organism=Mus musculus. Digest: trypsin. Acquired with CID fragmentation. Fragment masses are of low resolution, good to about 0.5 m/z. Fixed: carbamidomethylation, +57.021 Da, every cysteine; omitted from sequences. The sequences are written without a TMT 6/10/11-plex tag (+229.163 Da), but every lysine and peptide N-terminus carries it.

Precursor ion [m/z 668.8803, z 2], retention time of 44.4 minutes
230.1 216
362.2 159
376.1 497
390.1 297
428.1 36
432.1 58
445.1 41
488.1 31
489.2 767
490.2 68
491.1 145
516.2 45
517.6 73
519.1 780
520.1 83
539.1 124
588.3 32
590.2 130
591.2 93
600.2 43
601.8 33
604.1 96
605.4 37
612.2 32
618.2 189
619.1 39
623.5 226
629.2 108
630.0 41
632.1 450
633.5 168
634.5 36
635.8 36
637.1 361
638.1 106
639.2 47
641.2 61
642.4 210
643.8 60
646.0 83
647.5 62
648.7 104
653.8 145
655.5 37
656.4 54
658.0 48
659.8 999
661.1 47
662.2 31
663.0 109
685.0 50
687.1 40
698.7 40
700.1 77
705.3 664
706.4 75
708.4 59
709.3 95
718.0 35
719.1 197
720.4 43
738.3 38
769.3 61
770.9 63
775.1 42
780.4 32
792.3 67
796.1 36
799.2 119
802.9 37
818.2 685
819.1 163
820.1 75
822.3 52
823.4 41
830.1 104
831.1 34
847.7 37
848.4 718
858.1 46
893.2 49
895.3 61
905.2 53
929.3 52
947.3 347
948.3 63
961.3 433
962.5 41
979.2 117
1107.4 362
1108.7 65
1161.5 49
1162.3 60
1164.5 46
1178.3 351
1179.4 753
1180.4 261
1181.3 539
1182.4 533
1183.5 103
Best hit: CEISELK, 0.98
Mods: only the fixed ones; Precursor error: -1.0 ppm; Explained intensity: 49%; Bonds covered: 6 of 6; Protein: Activator of 90 kDa heat shock protein ATPase homolog 2 (Ahsa2, Q8N9S3); Position in protein: 56-62; Observed mass: 1335.746 Da
Labelled peaks:
376.1	y1
390.1	b1
489.2	y2
490.2	y2 13C
491.1	a2
519.1	b2
520.1	b2 13C
604.1	a3
618.2	y3
619.1	y3 13C
632.1	b3
659.8	parent-H2O 2+
705.3	y4
706.4	y4 13C
719.1	b4
818.2	y5
819.1	y5 13C
848.4	b5
929.3	y6-H2O
947.3	y6
948.3	y6 13C
961.3	b6